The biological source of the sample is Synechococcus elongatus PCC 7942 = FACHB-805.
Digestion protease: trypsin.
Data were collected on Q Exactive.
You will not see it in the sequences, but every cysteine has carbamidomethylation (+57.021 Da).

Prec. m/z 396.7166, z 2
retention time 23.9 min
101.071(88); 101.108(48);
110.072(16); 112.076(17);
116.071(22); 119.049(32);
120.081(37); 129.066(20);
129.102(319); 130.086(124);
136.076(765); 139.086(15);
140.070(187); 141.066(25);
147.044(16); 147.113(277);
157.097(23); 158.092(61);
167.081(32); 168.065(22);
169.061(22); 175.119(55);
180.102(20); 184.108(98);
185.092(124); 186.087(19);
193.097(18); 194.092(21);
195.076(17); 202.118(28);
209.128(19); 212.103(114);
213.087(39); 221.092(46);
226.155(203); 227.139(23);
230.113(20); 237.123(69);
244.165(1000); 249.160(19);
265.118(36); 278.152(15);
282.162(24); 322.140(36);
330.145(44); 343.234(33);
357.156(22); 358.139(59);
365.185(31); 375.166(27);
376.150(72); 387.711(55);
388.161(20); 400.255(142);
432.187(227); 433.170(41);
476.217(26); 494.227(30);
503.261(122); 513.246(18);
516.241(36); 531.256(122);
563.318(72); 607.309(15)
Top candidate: QTYGVPK
Certainty: 99%
Modified residues: none
Chemical formula: C36H57N9O11
Theoretical neutral mass: 791.4178 Da
Mass error: +1.1 ppm
Cleavages seen: 5 of 6
Source protein: thioredoxin-dependent peroxiredoxin (Synpcc7942_1942, Q31LU7)
Position in protein: 101-107
Protein's organism: Synechococcus elongatus
Order taken from the database: Q1-T2
Annotation: 101.071 a1+, 101.108 imm(K), 129.102 y1-H2O+, 130.086 y1-NH3+, 136.076 imm(Y), 147.113 y1+, 157.097 internal GV, 193.097 internal YG-CO, 202.118 a2+, 212.103 b2-H2O+, 213.087 b2-NH3+, 221.092 internal YG, 226.155 y2-H2O+, 227.139 y2-NH3+, 230.113 b2+, 237.123 internal TY-CO, 244.165 y2+, 265.118 internal TY, 282.162 y5++, 322.140 internal TYG, 343.234 y3+, 365.185 a3+, 375.166 b3-H2O+, 376.150 b3-NH3+, 387.711 parent-H2O++, 400.255 y4+, 432.187 b4-H2O+, 433.170 b4-NH3+, 531.256 b5-H2O+, 563.318 y5+